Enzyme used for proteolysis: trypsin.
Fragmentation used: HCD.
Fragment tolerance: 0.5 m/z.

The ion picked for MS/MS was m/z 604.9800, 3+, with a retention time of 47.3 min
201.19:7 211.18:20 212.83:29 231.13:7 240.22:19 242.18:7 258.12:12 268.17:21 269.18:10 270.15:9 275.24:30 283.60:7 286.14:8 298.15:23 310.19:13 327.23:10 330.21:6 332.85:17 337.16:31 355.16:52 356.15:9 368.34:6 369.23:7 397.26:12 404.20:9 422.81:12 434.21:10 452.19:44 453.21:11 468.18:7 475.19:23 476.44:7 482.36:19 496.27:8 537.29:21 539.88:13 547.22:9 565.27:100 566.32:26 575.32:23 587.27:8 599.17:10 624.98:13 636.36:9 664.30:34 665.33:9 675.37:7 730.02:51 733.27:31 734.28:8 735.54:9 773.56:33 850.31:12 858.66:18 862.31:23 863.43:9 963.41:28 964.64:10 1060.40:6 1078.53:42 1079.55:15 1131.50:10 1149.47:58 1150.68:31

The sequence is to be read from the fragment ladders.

The precursor ion at m/z 604.9800 carries charge 3+, so its neutral mass is 1811.918 Da.

Reading the y ions from the C-terminus, with water plus a proton (19.018) as the start:
y2 275.24: +256.22 = tentatively K/Q + K/Q
y3 404.20: +128.96 = E
y4 475.19: +70.99 = A
y6 733.27: +258.08 = tentatively E + E
y7 862.31: +129.04 = E
y8 963.41: +101.10 = T
y9 1078.53: +115.12 = D
y10 1149.47: +70.94 = A
Delta mass, final y ion to intact peptide (MH+): 663.46 = a stretch of undetermined residues

b ladder as read from the N-terminus, with a proton (1.007) as the base:
b(n) 268.17: +267.16 = a stretch of undetermined residues
b(n) 355.16: +86.99 = S
b(n) 452.19: +97.03 = P
b(n) 565.27: +113.08 = L/I
b(n) 664.30: +99.03 = V

That gives <gap 267.16>SPLVADTE<gap 258.08>AE<gap 256.22>; these steps do not settle the rest. Each L may be isoleucine.

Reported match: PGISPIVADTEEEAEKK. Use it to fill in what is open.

The gap of 267.16 is PGI, calculated 267.158.
The gap of 258.08 is EE, calculated 258.085.
The gap of 256.22 is KK, calculated 256.190.
The whole peptide comes to 1811.915 Da, against 1811.918 measured.

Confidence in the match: 99%
Peaks accounted for: 565.27 b6, 1149.47 y10, 355.16 b4, 730.02 y13++, 452.19 b5, 1078.53 y9, 664.30 b7, 773.56 y14++, 733.27 y6, 337.16 b4-H2O, 275.24 y2, 963.41 y8, 566.32 b6 iso1, 475.19 y4, 862.31 y7, 575.32 y10++, 268.17 b3, 537.29 a6, 482.36 y8++, 858.66 y16++, 332.85 b7++, 1079.55 y9 iso1, 624.98 y11++, 539.88 y9++, 258.12 y2-NH3, 453.21 b5 iso1, 599.17 p-H2O+++, 1131.50 y10-H2O, 434.21 b5-H2O, 665.33 b7 iso1, 547.22 b6-H2O, 404.20 y3, 863.43 y7 iso1, 356.15 b4 iso1, 636.36 a7, 734.28 y6 iso1, 587.27 y5-NH3, 476.44 b10++, 368.34 b8++, 1060.40 y9-H2O